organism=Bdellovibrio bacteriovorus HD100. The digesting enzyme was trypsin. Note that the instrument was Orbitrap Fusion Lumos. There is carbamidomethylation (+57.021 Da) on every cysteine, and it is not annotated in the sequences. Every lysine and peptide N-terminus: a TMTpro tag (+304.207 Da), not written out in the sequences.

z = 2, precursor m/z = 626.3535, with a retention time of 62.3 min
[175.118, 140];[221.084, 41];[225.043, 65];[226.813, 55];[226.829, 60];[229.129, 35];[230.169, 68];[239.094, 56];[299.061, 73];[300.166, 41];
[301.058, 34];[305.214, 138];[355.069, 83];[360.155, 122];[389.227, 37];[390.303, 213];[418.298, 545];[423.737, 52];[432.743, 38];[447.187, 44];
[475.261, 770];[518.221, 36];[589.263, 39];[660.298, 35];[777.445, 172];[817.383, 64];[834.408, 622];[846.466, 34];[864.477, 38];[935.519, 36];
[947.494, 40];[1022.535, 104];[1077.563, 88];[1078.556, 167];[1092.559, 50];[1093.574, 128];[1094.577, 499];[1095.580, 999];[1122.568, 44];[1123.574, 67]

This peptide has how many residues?
9 residues in total.

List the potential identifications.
{"LPFDSAAAR": 0.99}

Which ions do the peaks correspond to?
475.261 [y5], 834.408 [y8], 418.298 [b1], 390.303 [a1], 777.445 [b4], 175.118 [y1], 305.214 [whole tag], 360.155 [internal-PFD], 817.383 [y8-NH3], 447.187 [internal-PFDS], 300.166 [y3-NH3], 589.263 [internal-PFDSAA], 864.477 [b5], 935.519 [b6], 518.221 [internal-PFDSA], 229.129 [y2-NH3], 846.466 [b5-H2O]

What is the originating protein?
Ribonucleoside-diphosphate reductase (nrdA, Q6MLM3), residues 519 to 527.

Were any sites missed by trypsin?
Missed cleavages: none.

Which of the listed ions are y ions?
y1, y5 and y8.

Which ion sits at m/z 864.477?
The peak at m/z 864.477 belongs to b5, i.e. the first 5 residues (LPFDS), charge 1+.